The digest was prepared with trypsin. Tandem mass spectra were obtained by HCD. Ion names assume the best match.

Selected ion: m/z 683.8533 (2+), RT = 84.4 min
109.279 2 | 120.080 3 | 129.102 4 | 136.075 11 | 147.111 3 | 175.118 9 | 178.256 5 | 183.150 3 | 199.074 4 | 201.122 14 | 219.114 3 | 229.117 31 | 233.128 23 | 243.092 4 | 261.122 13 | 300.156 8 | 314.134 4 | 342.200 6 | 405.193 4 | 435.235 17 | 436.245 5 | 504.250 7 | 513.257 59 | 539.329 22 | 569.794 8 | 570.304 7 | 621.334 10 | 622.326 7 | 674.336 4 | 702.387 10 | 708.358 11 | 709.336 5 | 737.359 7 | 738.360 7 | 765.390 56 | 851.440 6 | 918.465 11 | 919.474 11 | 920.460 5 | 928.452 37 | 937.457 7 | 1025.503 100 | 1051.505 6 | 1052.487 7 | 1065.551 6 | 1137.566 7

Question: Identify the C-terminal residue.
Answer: Arginine, symbol R.

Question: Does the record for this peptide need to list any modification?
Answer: No, none.

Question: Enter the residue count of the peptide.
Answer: 12 residues long.

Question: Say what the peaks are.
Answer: 175.118 y1 +R | 435.235 y3 +PY | 621.334 y5 +SV | 708.358 y6 +S | 765.390 y7 +G | 928.452 y8 +Y | 1025.503 y9 +P | 513.257 y9 2+ | 569.794 y10 2+ +I | 229.117 b2 +LD | 342.200 b3 +I | 504.250 y9-H2O 2+ | 201.122 a2 | 233.128 int(PY-CO) | 261.122 int(PY) | 136.075 Imm-Y

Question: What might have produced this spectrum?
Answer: LDIPYGSSVPYR
Estimated confidence: confident, 99%

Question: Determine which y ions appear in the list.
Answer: y1, y3, y5, y6, y7, y8, y9 and y10.

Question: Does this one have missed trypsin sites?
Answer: None were missed.

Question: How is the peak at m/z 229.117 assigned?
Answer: The ion b2 gives the peak at m/z 229.117; it corresponds to the first 2 residues (LD), charge 1+.